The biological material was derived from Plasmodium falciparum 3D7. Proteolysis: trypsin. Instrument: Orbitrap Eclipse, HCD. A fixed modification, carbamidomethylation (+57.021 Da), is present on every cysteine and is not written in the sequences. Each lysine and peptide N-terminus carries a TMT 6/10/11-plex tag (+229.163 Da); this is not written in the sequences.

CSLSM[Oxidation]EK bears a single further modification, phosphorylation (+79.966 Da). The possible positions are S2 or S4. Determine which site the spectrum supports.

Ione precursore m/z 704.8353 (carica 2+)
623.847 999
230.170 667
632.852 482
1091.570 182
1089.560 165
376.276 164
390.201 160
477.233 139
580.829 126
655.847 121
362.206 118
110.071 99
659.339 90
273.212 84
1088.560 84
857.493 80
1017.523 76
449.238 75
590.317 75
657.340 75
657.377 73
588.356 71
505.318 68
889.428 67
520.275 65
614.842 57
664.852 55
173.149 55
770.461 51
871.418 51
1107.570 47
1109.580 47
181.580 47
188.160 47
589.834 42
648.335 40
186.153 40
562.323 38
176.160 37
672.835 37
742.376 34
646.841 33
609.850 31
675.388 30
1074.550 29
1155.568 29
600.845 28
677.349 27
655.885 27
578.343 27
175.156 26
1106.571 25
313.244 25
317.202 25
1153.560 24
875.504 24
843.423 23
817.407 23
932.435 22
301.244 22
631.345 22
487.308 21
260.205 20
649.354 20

The modification sits at S4, so the peptide is CSLS[Phospho]M[Oxidation]EK. The ion evidence from b2 at 477.233, b3 at 590.317 and y5 at 932.435 matches a modified S4 and not a modification on S2.

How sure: 0.99
Matched peaks:
ion	m/z
cleaved tag	230.170
y1	376.276
b1	390.201
b2	477.233
p-H3PO4²⁺	655.847
a1	362.206
b4-H3PO4	659.339
a2	449.238
b3	590.317
y3-CH4SO	588.356
y2	505.318
a3	562.323
p-CH4SO²⁺	672.835
y5	932.435
y2-H2O	487.308